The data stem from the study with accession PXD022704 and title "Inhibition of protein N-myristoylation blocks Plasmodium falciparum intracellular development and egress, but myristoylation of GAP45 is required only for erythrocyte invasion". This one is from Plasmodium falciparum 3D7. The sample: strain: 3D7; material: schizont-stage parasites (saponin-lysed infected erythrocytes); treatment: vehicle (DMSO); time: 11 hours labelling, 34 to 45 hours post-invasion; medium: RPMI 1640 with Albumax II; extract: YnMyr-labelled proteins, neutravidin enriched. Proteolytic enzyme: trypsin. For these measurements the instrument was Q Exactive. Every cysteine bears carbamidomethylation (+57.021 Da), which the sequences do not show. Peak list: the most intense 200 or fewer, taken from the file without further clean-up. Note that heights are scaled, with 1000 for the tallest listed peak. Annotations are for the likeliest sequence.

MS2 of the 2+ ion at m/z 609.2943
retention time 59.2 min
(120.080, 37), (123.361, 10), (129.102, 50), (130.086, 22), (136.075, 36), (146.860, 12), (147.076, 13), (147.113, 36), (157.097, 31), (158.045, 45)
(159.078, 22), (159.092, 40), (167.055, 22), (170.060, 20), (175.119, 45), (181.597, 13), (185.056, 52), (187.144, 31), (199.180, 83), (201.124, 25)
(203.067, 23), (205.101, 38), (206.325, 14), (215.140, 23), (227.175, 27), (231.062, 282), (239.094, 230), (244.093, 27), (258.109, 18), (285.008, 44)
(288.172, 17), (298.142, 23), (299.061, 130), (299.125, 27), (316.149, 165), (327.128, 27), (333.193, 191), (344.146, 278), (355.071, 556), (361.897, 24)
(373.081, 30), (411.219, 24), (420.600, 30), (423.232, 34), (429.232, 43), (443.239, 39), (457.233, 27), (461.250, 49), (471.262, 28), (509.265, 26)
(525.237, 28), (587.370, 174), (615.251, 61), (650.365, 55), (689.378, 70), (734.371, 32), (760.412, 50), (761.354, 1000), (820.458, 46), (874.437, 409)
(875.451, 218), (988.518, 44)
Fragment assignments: 147.11 y1 +K, 333.19 y2 +W, 461.25 y3 +Q, 761.35 y6 +GNE, 874.44 y7 +L, 231.06 b2 +N(+0.98)D, 344.15 b3 +I, 457.23 b4 +L, 129.10 y1-H2O, 130.09 y1-NH3, 443.24 y3-H2O, 203.07 a2, 316.15 a3, 429.23 a4, 199.18 internal IL-CO, 227.18 internal IL, 244.09 internal NE, 258.11 internal EQ, 159.09 immonium W
Rank 1: N(+0.98)DILGNEQWK [very strong]
Modifications: deamidation on N1
Elemental formula: C53H80N14O19
Theoretical neutral mass: 1216.5724 Da
Error: +1.3 ppm
Share of listed intensity explained: 53%
Bond coverage: 6 of 9
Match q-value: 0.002
Source protein: Alkaline phosphatase, putative (PF3D7_0912400, Q8I328)
Residues the ladder does not order: N1-D2, G5-E7